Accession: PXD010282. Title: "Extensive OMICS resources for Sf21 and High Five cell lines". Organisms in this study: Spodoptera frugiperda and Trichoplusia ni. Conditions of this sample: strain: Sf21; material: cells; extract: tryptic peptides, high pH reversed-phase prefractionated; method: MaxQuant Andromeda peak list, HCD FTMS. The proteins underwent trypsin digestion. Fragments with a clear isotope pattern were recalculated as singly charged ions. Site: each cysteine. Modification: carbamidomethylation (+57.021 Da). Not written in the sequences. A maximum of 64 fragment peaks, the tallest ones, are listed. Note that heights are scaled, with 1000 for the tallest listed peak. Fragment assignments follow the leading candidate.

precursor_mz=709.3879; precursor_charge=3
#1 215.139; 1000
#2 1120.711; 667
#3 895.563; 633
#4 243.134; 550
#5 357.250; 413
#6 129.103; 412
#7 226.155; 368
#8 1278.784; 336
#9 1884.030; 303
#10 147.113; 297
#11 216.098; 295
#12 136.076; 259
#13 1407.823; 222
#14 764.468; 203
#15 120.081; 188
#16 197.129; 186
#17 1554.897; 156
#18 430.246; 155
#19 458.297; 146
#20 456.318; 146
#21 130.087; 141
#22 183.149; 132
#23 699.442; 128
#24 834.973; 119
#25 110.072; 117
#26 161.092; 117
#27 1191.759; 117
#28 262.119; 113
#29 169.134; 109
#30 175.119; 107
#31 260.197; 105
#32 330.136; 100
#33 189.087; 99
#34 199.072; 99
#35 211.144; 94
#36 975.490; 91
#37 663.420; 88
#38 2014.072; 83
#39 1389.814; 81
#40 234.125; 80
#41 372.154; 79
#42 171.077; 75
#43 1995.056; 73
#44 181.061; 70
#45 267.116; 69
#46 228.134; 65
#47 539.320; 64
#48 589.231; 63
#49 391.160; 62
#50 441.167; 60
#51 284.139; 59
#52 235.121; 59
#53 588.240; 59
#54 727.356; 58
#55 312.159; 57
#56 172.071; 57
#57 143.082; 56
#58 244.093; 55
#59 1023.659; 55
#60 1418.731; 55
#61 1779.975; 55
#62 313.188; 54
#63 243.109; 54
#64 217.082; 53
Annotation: [(120.081, "immonium F"), (129.103, "y1-H2O"), (130.087, "y1-NH3"), (147.113, "y1"), (169.134, "int. PV-CO"), (183.149, "int. PI-CO"), (189.087, "int. ES-CO"), (197.129, "int. PV"), (199.072, "int. ES-H2O"), (211.144, "int. PI"), (215.139, "a2"), (216.098, "int. SQ"), (217.082, "int. ES"), (226.155, "int. PK"), (234.125, "int. NF-CO"), (243.109, "int. QN"), (243.134, "b2"), (260.197, "y2"), (262.119, "int. NF"), (312.159, "b3-H2O"), (330.136, "int. SQN"), (357.250, "y3"), (391.160, "int. NFE"), (458.297, "y4"), (539.320, "int. PVLQT"), (663.420, "int. PKPVLQ"), (699.442, "y6"), (834.973, "y15++"), (895.563, "y8"), (1023.659, "y9"), (1120.711, "y10"), (1191.759, "y11"), (1278.784, "y12"), (1389.814, "y13-H2O"), (1407.823, "y13"), (1554.897, "y14"), (1779.975, "y16-NH3"), (1884.030, "y17"), (1995.056, "y18-H2O")]
Peptide: IESQNFESAPKPVLQTPIK (99%)
Formula: C96H156N24O30 | Precursor error: -0.0 ppm | Share of listed intensity explained: 78% | Backbone bonds with an ion: 14 of 18 | Measured neutral mass: 2125.142 Da | Order taken from the database: I1-E2, S3-Q4, P12-V13, L14-Q15